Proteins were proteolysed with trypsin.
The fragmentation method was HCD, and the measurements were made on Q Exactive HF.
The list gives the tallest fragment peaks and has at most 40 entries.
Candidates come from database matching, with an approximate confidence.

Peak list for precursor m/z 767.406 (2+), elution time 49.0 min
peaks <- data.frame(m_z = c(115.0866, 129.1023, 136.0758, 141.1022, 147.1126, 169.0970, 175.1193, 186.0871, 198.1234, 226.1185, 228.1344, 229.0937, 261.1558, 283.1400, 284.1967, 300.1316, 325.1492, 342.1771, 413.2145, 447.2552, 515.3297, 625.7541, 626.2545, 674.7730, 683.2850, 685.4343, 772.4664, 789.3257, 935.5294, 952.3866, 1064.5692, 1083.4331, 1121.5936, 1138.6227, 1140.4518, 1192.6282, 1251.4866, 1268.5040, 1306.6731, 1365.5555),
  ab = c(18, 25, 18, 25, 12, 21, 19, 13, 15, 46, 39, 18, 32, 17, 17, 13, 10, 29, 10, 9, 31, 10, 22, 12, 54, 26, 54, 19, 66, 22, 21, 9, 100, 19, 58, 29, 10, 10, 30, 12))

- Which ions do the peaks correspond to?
  175.1193 = y(1) | 515.3297 = y(5) | 685.4343 = y(7) | 772.4664 = y(8) | 935.5294 = y(9) | 1064.5692 = y(10) | 1121.5936 = y(11) | 1192.6282 = y(12) | 1306.6731 = y(13) | 228.1344 = b(2) | 342.1771 = b(3) | 413.2145 = b(4) | 325.1492 = b(3)-NH3 | 186.0871 = internal NA | 229.0937 = internal NN | 284.1967 = internal ALV | 300.1316 = internal NNA | 136.0758 = imm Y

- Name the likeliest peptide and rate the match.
  INNAGEYSGIGALVR - secure, 99%

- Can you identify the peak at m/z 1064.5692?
  It is y(10) at m/z 1064.5692: the last 10 residues (EYSGIGALVR), charge 1+.

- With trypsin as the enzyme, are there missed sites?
  No missed cleavages.

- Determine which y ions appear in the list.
  y1, y5, y7, y8, y9, y10, y11, y12 and y13.